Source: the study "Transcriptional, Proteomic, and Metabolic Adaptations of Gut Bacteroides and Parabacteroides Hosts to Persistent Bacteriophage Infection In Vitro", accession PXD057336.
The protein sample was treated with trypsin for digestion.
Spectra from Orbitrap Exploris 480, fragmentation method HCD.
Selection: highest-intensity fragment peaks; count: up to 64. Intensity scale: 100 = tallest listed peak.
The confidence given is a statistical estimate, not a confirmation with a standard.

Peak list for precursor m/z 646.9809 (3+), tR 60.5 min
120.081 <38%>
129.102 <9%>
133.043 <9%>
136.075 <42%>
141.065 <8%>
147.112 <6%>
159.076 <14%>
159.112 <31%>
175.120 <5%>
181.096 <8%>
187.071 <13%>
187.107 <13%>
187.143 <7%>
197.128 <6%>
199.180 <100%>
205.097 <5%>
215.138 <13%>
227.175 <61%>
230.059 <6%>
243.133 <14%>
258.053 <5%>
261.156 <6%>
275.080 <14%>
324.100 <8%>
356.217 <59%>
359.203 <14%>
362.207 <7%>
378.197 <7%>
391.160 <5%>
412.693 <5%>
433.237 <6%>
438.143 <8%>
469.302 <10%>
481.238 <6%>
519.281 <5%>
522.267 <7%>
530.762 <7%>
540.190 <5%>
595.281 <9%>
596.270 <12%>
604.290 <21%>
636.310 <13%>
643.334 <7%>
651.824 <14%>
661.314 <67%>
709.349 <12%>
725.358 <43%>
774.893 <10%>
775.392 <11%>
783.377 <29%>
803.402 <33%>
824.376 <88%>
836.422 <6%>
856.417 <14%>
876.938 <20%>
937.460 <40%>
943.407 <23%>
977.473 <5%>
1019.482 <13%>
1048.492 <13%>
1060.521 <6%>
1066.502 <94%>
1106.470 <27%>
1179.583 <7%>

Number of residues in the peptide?
17 residues long.

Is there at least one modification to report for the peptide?
No modifications to list.

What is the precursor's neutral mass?
The calculation (m/z − 1.00728) × 3 returns 1937.921 Da.

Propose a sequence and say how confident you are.
GEFGVFLESHGDKTPYR
Estimated confidence: 0.99

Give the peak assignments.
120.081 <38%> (imm(F))
129.102 <9%> (unknown)
133.043 <9%> (unknown)
136.075 <42%> (imm(Y))
141.065 <8%> (unknown)
147.112 <6%> (unknown)
159.076 <14%> (a2)
159.112 <31%> (unknown)
175.120 <5%> (y1)
181.096 <8%> (unknown)
187.071 <13%> (b2)
187.107 <13%> (unknown)
187.143 <7%> (unknown)
197.128 <6%> (unknown)
199.180 <100%> (unknown)
205.097 <5%> (unknown)
215.138 <13%> (unknown)
227.175 <61%> (unknown)
230.059 <6%> (unknown)
243.133 <14%> (unknown)
258.053 <5%> (unknown)
261.156 <6%> (unknown)
275.080 <14%> (unknown)
324.100 <8%> (unknown)
356.217 <59%> (unknown)
359.203 <14%> (unknown)
362.207 <7%> (unknown)
378.197 <7%> (unknown)
391.160 <5%> (b4)
412.693 <5%> (unknown)
433.237 <6%> (unknown)
438.143 <8%> (unknown)
469.302 <10%> (unknown)
481.238 <6%> (unknown)
519.281 <5%> (unknown)
522.267 <7%> (unknown)
530.762 <7%> (y9^2)
540.190 <5%> (unknown)
595.281 <9%> (y10^2)
596.270 <12%> (unknown)
604.290 <21%> (unknown)
636.310 <13%> (unknown)
643.334 <7%> (unknown)
651.824 <14%> (y11^2)
661.314 <67%> (unknown)
709.349 <12%> (unknown)
725.358 <43%> (y12^2)
774.893 <10%> (y13^2)
775.392 <11%> (y13^2 isotope)
783.377 <29%> (unknown)
803.402 <33%> (y14^2)
824.376 <88%> (unknown)
836.422 <6%> (y7)
856.417 <14%> (unknown)
876.938 <20%> (y15^2)
937.460 <40%> (unknown)
943.407 <23%> (unknown)
977.473 <5%> (unknown)
1019.482 <13%> (unknown)
1048.492 <13%> (unknown)
1060.521 <6%> (y9)
1066.502 <94%> (unknown)
1106.470 <27%> (unknown)
1179.583 <7%> (unknown)
Another precursor seems to contribute: IIEIYGPESSGK, 2+, precursor 646.84. Ions: y1 147.112, b2 227.175, b3 356.217, y4 378.197, b4 469.302, y6 604.290, y7 661.314, y8 824.376, y9 937.460, y10 1066.502, y11 1179.583